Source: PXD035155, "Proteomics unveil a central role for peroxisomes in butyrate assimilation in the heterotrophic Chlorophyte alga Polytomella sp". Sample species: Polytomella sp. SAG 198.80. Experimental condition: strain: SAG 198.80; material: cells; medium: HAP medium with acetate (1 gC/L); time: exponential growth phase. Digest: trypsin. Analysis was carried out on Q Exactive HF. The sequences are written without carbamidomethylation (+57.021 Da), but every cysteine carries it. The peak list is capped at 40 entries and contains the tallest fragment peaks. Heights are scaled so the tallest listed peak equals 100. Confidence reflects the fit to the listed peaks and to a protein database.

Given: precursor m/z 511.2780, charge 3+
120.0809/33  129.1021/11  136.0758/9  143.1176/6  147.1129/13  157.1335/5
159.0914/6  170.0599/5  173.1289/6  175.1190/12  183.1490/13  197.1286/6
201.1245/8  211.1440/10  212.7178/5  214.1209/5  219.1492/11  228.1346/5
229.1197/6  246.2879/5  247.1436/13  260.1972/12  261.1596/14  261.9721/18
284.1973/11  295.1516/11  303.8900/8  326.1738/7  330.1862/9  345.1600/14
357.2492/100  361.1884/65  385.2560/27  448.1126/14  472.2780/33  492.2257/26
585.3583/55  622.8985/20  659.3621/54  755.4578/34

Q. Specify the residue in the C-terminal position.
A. Lysine, symbol K.

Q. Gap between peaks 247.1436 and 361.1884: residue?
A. The residue matching the gap of 114.0448 is asparagine (N), residue mass 114.0429.

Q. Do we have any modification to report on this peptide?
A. No.

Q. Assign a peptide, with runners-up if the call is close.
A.
- FVNMVDAGIIDPLK, confident

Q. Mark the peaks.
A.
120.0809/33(F immonium)  129.1021/11(y1-H2O+)  136.0758/9(unassigned)  143.1176/6(unassigned)  147.1129/13(y1+)  157.1335/5(unassigned)
159.0914/6(unassigned)  170.0599/5(unassigned)  173.1289/6(unassigned)  175.1190/12(unassigned)  183.1490/13(int PL-CO)  197.1286/6(unassigned)
201.1245/8(int ID-CO)  211.1440/10(int PL)  212.7178/5(unassigned)  214.1209/5(unassigned)  219.1492/11(a2+)  228.1346/5(unassigned)
229.1197/6(int ID)  246.2879/5(unassigned)  247.1436/13(b2+)  260.1972/12(y2+)  261.1596/14(unassigned)  261.9721/18(unassigned)
284.1973/11(int GII)  295.1516/11(unassigned)  303.8900/8(unassigned)  326.1738/7(unassigned)  330.1862/9(unassigned)  345.1600/14(int VNM)
357.2492/100(y3+)  361.1884/65(b3+)  385.2560/27(unassigned)  448.1126/14(unassigned)  472.2780/33(y4+)  492.2257/26(b4+)
585.3583/55(y5+)  622.8985/20(unassigned)  659.3621/54(unassigned)  755.4578/34(y7+)

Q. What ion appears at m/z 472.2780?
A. m/z 472.2780, ion y4+, the last 4 residues (DPLK), charge 1+.

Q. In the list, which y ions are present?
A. y1, y2, y3, y4, y5 and y7.

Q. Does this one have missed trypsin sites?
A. Missed cleavages: none.